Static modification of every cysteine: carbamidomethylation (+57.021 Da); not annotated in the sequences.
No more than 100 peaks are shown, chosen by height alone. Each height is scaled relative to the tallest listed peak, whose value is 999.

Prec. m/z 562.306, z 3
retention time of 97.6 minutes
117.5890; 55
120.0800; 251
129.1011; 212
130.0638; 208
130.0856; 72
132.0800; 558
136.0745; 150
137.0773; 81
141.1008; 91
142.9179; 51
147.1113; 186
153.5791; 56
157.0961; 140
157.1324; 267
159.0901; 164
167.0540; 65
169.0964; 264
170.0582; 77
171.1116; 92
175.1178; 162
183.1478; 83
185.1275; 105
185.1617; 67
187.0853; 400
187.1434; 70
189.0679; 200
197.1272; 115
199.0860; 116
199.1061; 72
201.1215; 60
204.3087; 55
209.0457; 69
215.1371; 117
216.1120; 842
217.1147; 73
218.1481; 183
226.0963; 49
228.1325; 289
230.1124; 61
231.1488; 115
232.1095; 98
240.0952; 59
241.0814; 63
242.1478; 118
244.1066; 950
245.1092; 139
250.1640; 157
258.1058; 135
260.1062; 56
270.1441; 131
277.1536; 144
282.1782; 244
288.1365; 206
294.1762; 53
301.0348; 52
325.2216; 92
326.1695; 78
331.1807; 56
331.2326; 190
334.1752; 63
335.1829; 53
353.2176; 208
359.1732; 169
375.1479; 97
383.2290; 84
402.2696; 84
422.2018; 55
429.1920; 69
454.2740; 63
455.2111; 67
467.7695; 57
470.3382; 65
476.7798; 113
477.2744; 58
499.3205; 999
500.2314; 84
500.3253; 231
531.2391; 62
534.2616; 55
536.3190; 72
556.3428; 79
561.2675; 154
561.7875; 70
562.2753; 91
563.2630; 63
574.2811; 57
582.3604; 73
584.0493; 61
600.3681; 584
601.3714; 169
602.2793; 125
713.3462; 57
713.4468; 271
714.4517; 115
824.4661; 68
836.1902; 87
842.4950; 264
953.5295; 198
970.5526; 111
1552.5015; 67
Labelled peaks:
129.1011  y1-H2O
130.0856  y1-NH3
141.1008  internal PA-CO
147.1113  y1
157.0961  internal GV
157.1324  internal AI-CO
159.0901  W immonium
169.0964  internal PA
171.1116  internal VA
185.1275  internal AI
187.1434  internal IT-CO
189.0679  internal MG
197.1272  internal IT-H2O
199.1061  internal TP
201.1215  y2-NH3
215.1371  internal IT
216.1120  a2
217.1147  a2 13C
218.1481  y2
226.0963  b2-H2O
228.1325  internal GVA
230.1124  internal QE-CO
240.0952  internal QE-H2O
242.1478  internal IQ
244.1066  b2
245.1092  b2 13C
250.1640  y5(2+)
258.1058  internal QE
270.1441  internal TPA
282.1782  internal PAL
288.1365  internal MGV
331.2326  y3
353.2176  internal PALA
359.1732  internal MGVA
375.1479  b3
383.2290  internal ITPA
402.2696  y4
476.7798  y9-H2O(2+)
499.3205  y5
500.3253  y5 13C
531.2391  b5
574.2811  a6
582.3604  y6-H2O
600.3681  y6
601.3714  y6 13C
602.2793  b6
713.4468  y7
714.4517  y7 13C
842.4950  y8
953.5295  y9-NH3
970.5526  y9
Match: GWMGVAIQEITPALAK
Probability: 99%
Alternatives: nothing close
Mods: none
Intensity explained: 67%
Protein match: Putative periplasmic serine endoprotease DegP-like (htrA, A0A0K2GGK4)
Protein positions: 289-304
Neutral mass: 1683.896 Da

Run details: Sample from Nitrospira moscoviensis. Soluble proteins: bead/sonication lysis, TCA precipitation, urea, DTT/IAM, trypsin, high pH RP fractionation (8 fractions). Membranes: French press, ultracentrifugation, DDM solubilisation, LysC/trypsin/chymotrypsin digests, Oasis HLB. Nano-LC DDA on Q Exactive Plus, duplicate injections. Proteins were digested with trypsin.